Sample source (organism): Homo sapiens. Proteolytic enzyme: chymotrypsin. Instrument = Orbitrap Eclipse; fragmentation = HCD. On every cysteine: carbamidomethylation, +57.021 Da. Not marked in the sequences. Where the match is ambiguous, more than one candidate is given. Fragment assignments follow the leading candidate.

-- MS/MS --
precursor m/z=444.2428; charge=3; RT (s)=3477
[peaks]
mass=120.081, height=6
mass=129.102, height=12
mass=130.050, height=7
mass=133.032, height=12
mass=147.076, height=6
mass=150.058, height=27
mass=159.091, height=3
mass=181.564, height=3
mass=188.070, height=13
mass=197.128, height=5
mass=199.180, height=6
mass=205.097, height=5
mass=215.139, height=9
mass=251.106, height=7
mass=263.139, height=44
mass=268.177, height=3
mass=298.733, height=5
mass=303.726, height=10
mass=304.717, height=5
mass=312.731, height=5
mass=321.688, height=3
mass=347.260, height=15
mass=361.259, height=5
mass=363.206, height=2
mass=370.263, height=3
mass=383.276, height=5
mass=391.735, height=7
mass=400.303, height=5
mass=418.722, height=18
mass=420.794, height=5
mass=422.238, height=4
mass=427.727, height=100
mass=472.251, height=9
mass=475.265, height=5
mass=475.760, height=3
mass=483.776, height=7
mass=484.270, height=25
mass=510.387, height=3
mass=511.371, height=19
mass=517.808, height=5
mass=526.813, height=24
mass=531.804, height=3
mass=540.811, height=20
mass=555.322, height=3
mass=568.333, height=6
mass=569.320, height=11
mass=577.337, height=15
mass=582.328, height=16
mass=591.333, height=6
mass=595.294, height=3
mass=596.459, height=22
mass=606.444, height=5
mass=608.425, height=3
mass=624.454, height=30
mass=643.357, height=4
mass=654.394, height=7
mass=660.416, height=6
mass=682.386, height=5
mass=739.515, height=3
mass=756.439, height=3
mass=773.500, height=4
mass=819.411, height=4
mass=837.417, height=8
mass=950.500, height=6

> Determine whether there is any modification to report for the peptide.
No reportable modification.

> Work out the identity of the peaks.
y1	150.058
y2	251.106
b5++	321.688
b7++	427.727
b8++	484.270
b9++	540.811
b10++	591.333
b7-NH3	837.417
b7-H2O++	418.722
b8-NH3	950.500
b8-H2O++	475.265
b8-NH3++	475.760
b9-H2O++	531.804
b10-H2O++	582.328
a2	215.139

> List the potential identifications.
#1 EISRRPDLLTM: 0.99

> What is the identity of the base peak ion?
The peak at m/z 427.727 comes from b7++, that is, the first 7 residues (EISRRPD), charge 2+.